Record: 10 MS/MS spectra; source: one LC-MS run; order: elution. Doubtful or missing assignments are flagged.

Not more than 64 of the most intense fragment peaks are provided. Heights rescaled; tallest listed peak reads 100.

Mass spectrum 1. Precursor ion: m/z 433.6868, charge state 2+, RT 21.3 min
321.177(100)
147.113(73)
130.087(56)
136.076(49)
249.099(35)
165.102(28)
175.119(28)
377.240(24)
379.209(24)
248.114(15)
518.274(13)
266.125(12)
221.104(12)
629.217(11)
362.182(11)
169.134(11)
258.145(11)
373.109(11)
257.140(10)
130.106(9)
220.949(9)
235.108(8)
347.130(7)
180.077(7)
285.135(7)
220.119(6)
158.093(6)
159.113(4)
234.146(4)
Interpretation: no reliable match

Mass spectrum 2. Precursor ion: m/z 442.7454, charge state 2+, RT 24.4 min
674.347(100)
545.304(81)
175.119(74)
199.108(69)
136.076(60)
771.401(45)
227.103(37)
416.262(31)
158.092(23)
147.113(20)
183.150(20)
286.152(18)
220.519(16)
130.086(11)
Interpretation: LPEEIQR - confident, 98%
Chemical formula: C38H65N11O13 | Cleavages seen: 5 of 6
Interpreted peaks:
ion	m/z
y1-NH3	158.092
y1	175.119
a2	183.150
internal PE-CO	199.108
internal PE	227.103
y2-NH3	286.152
y3	416.262
y4	545.304
y5	674.347
y6	771.401

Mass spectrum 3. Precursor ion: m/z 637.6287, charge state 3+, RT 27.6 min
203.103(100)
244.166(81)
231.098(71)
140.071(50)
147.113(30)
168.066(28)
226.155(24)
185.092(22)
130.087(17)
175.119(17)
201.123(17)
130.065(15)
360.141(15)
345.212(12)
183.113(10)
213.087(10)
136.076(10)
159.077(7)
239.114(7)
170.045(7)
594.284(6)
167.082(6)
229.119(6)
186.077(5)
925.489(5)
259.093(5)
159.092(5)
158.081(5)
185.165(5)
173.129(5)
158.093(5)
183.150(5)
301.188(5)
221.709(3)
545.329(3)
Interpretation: TEEVEC(+57.02)HTHGWSLTPK - fairly confident, 90%
Chemical formula: C82H123N23O28S | Cleavages seen: 7 of 15
Interpreted peaks:
ion	m/z
y1-NH3	130.087
y1	147.113
immonium W	159.092
internal SL-CO	173.129
internal SL-H2O	183.113
internal SL	201.123
a2	203.103
b2-H2O	213.087
y2-H2O	226.155
internal EV	229.119
b2	231.098
internal HT	239.114
y2	244.166
internal EE	259.093
y3	345.212
b3	360.141
y5	545.329
y8	925.489

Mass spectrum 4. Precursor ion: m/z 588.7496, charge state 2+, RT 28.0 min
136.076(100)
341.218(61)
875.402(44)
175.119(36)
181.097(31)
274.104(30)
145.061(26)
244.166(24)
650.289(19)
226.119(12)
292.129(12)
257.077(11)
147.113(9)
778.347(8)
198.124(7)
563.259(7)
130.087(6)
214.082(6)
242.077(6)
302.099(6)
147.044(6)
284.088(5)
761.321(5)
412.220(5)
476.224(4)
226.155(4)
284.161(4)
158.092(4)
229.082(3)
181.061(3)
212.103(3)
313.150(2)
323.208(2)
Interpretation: not identified

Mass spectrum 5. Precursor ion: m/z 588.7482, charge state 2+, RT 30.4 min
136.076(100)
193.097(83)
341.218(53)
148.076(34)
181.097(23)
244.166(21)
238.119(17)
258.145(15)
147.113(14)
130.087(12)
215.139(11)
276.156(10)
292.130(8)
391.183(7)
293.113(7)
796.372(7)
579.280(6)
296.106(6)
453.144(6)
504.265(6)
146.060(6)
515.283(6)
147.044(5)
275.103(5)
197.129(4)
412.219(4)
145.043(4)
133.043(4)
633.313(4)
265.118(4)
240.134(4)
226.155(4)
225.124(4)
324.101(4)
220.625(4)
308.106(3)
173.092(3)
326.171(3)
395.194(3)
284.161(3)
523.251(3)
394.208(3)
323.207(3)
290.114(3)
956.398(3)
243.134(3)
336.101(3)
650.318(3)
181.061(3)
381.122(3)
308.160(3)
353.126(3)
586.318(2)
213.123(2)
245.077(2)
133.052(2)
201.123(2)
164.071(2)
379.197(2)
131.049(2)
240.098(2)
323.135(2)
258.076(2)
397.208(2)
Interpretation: unknown

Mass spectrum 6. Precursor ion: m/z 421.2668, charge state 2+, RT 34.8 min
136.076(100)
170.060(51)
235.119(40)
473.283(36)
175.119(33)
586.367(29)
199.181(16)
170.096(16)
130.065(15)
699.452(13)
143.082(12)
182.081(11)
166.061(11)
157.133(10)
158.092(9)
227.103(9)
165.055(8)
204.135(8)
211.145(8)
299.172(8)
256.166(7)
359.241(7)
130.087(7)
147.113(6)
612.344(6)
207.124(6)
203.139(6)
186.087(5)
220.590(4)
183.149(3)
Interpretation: AALLNAIR - fairly confident, 85%; alternatively something else - doubtful, 15%
Chemical formula: C37H68N12O10 | Cleavages seen: 5 of 7
Interpreted peaks:
ion	m/z
b2	143.082
y1-NH3	158.092
y1	175.119
b3	256.166
internal LNA	299.172
y3	359.241
y4	473.283
y5	586.367
y6	699.452

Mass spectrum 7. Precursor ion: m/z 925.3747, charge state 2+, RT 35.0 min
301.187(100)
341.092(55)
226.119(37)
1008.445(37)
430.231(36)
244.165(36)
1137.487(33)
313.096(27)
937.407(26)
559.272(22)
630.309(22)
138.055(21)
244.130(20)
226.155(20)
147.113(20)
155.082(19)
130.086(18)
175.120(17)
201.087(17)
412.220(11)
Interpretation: unknown

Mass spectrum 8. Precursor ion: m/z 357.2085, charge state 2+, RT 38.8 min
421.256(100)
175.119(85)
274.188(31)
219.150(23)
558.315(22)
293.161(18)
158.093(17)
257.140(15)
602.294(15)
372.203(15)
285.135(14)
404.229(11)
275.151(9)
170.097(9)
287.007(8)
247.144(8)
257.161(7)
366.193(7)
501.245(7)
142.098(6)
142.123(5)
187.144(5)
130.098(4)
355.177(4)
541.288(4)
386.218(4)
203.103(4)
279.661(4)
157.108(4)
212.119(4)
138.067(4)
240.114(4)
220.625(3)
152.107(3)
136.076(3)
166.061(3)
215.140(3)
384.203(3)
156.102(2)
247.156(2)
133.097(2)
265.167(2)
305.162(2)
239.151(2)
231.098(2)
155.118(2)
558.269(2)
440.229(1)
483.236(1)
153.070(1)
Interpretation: not identified

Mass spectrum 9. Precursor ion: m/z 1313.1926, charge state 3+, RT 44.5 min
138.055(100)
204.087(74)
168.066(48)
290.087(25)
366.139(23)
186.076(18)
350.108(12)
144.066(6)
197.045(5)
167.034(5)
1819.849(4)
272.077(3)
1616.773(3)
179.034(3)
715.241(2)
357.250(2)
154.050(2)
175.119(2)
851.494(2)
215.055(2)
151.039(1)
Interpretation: unidentified

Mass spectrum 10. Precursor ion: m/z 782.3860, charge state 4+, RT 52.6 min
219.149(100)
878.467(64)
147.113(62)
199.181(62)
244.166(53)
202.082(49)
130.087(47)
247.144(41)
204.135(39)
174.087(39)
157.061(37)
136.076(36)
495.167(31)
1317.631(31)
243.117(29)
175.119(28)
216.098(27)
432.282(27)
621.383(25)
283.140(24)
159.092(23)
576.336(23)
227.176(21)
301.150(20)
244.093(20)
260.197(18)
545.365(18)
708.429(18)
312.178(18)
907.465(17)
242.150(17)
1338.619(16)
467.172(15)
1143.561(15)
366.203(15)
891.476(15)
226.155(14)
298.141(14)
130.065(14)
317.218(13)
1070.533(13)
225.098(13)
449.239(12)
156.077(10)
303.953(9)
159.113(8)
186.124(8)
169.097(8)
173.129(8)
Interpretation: none found

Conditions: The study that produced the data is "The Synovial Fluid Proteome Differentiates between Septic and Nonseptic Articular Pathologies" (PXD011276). The material is from Equus caballus. The study profiles the equine synovial fluid proteome to find protein markers that separate septic from non-septic joint disease, and osteoarthritis from osteochondrosis. Synovial fluid from clinically diagnosed horses and from healthy abattoir joints was compared by label-free quantitative proteomics. The runs here cover the healthy, osteoarthritis and osteochondrosis groups. Experimental condition: material: synovial fluid; health: osteoarthritis; extract: ProteoMiner low-abundance protein enrichment, on-bead tryptic digest. The proteins had been digested by trypsin. These spectra were measured on Q Exactive.